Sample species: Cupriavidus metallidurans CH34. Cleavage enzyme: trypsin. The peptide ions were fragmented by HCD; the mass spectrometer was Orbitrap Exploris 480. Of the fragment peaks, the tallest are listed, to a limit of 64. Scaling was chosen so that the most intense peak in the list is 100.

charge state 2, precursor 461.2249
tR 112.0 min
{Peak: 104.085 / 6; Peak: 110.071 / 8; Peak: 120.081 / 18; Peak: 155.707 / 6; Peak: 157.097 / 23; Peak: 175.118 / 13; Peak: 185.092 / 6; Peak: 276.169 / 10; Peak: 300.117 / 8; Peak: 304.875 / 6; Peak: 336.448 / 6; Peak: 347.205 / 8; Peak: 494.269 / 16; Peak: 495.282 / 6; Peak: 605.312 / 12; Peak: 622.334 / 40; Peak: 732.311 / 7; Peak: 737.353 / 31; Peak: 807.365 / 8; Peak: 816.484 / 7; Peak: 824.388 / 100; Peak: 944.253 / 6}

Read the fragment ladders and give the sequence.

Precursor m/z = 461.2249, charge = 2+, neutral mass = 920.435 Da.

y ladder, read from the C-terminal end, beginning with water plus a proton (19.018):
y1 175.118: +156.100 = R
y2 276.169: +101.051 = T
y3 347.205: +71.036 = A
y4 494.269: +147.064 = F
y5 622.334: +128.065 = Q
y6 737.353: +115.019 = D
y7 824.388: +87.035 = S
From the last y ion up to MH+: 97.05 = P

b ladder, read from the N-terminal end, beginning with a proton (1.007):
b2 185.092: +184.085 = maybe P + S; order not shown
b3 300.117: +115.025 = D

PSDQFATR matches; calculated mass 920.435 Da.

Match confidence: 0.99
Fragment assignments: 175.12 y1; 276.17 y2; 347.21 y3; 494.27 y4; 622.33 y5; 737.35 y6; 824.39 y7; 185.09 b2; 300.12 b3; 605.31 y5-NH3; 807.37 y7-NH3; 157.10 a2; 120.08 imm. F